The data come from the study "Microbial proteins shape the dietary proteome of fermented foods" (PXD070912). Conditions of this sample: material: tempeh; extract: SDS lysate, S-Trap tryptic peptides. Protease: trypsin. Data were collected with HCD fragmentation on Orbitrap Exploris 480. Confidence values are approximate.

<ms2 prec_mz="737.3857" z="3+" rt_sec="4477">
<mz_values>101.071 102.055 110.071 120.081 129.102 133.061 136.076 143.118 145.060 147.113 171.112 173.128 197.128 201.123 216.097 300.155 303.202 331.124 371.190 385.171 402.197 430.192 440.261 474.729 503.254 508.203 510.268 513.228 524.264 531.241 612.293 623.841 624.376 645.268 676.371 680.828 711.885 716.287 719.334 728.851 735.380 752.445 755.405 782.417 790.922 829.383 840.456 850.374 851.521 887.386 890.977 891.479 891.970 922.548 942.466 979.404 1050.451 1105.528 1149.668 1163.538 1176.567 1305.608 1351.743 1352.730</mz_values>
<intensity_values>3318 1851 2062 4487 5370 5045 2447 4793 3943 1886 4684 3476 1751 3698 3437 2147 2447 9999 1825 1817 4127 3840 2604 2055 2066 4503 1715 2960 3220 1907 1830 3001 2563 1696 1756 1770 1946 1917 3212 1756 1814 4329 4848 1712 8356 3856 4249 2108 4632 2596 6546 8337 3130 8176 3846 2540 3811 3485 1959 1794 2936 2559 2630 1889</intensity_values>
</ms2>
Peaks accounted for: y1 (147.113); y3 (303.202); y4 (440.261); y6 (624.376); y7 (752.445); y8 (851.521); y9 (922.548); y11 (1149.668); y13 (1351.743); y13++ (676.371); y14++ (711.885); y15++ (755.405); y16++ (790.922); y17++ (840.456); y18++ (890.977); b2 (145.060); b3 (216.097); b4 (331.124); b5 (430.192); b6 (531.241); y1-H2O (129.102); y12-H2O++ (623.841); y16-NH3++ (782.417); b6-H2O (513.228); b7-H2O (612.293); a5 (402.197); VT-CO internal (173.128); VT internal (201.123); immonium Q (101.071); immonium H (110.071); y18++ 13C (891.479)
Peptide call: SGADVTVASASDNLAVQALHGVK (very high)
Modifications: none; Chemical formula: C93H156N28O34; Calculated mass: 2209.1339 Da; Bonds covered: 17 of 22; Stretches of unproven order: S1-G2, S11-D12, N13-L14, A18-L19, G21-V22
Probably mixed in: AVEAYLLAHPDYN/2 at m/z 738.36, with y1 (133.061); b2 (171.112); b3 (300.155); b4 (371.190); y4 (508.203); y7 (829.383); y8 (942.466); y9 (1105.528); y10 (1176.567); y11 (1305.608)